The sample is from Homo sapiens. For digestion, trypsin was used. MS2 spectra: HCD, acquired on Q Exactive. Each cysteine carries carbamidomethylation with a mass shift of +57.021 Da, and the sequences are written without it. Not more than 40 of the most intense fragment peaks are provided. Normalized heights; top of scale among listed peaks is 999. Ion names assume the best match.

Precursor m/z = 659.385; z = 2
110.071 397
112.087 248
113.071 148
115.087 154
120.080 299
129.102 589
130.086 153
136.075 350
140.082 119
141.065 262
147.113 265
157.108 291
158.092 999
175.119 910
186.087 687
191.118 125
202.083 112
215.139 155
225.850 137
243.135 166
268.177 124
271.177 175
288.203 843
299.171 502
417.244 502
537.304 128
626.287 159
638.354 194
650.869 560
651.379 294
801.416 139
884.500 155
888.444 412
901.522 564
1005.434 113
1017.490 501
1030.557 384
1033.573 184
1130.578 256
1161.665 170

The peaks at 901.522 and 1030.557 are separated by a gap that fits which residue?
The step is 129.035; glutamate (E) has residue mass 129.043 and matches it.

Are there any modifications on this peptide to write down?
No modification to report.

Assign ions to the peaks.
y1 = 175.119 | y2 = 288.203 | y3 = 417.244 | y9 = 1033.573 | y10 = 1161.665 | b8 = 901.522 | b9 = 1030.557 | y1-18 = 157.108 | y1-17 = 158.092 | y2-17 = 271.177 | b2-17 = 268.177 | b8-17 = 884.500 | prec-17(2+) = 650.869 | internal EL-28 = 215.139 | internal EL = 243.135 | immonium R-17 = 112.087 | immonium F = 120.080

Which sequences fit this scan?
  RKGLAFLDELR [almost certain]

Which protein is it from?
AT-rich interactive domain-containing protein 2 (ARID2, Q68CP9), residues 14 to 24.